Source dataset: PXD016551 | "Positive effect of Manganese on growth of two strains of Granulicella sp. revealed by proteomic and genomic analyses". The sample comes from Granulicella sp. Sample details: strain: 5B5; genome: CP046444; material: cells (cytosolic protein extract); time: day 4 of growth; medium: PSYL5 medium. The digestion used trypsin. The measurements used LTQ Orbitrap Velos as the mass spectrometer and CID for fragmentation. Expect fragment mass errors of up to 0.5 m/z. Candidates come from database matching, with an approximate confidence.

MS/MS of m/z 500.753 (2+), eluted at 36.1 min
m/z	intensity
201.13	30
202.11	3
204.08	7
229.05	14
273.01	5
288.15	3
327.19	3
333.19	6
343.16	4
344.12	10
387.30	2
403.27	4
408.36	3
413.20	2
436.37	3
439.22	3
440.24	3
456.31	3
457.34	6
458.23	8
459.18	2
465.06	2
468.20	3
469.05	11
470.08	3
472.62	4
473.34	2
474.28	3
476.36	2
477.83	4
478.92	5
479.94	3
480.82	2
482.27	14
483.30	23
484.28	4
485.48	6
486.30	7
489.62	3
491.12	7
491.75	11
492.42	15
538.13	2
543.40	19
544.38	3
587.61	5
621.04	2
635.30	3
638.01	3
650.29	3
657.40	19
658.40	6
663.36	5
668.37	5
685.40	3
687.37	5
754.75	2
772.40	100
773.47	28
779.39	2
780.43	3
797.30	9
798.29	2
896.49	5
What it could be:
* DIDNPIEGK (confidence 0.99)
Formula: C42H69N11O17 | Cleavages seen: 5 of 8 | Residues whose order the peaks leave open: D1-I2, P5-I6, G8-K9
Explained peaks:
ion	m/z
y7	772.40
a2	201.13
y7 M+1	773.47
y5	543.40
y6	657.40
b2	229.05
precursor-H2O^2	491.75
b3	344.12
b7	797.30
b4	458.23
y2	204.08
y3	333.19
y6 M+1	658.40
b6	668.37
b4-H2O	440.24
b7-NH3	780.43
y5 M+1	544.38
b6-H2O	650.29
b7 M+1	798.29
b7-H2O	779.39
b4 M+1	459.18
b5-NH3	538.13